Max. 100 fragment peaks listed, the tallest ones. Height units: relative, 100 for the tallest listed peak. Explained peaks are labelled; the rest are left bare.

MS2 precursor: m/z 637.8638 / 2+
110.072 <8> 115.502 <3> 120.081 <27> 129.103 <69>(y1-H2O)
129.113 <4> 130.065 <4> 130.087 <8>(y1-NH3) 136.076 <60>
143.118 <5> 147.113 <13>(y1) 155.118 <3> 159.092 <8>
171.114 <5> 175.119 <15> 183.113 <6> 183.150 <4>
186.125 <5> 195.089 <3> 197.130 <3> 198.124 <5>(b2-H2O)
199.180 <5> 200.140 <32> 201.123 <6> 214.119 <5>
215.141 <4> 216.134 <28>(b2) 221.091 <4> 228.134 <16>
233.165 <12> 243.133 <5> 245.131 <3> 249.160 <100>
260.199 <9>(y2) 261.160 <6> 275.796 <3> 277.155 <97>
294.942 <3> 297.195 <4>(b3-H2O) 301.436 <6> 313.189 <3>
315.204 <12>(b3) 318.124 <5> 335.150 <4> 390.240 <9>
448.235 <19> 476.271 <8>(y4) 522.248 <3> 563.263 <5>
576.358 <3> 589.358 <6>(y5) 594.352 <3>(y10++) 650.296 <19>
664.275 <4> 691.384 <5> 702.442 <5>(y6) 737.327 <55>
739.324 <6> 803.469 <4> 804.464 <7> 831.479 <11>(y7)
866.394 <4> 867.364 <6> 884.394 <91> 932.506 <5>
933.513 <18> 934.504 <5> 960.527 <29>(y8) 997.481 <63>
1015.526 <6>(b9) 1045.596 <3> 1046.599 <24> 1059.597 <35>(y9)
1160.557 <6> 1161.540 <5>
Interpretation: SKVEEILSELK (almost certain, 99%)
Chemical formula: C56H99N13O20 | Theoretical neutral mass: 1273.7129 Da | Error: +0.1 ppm | Backbone bonds with an ion: 9 of 10 | Protein match: Apolipoprotein Bb, tandem duplicate 1 isoform X1 (apobb.1, A0A8M2B7H0) | Position in protein: 2112-2122 | Protein's organism: Danio rerio | Order taken from the database: S8-E9
Probable co-eluting peptide: LYIFSSDLC[Carbamidomethyl]R (2+, m/z 637.31): 175.119 = y1, 277.155 = b2, 335.150 = y2, 390.240 = b3, 448.235 = y3, 563.263 = y4, 650.296 = y5, 737.327 = y6, 884.394 = y7, 997.481 = y8

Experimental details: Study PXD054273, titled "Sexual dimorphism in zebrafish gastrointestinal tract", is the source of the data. The sample was sourced from Danio rerio. Sample details: material: gastrointestinal tract. The peptides come from proteins digested with trypsin. Recorded with HCD fragmentation (instrument: Q Exactive HF).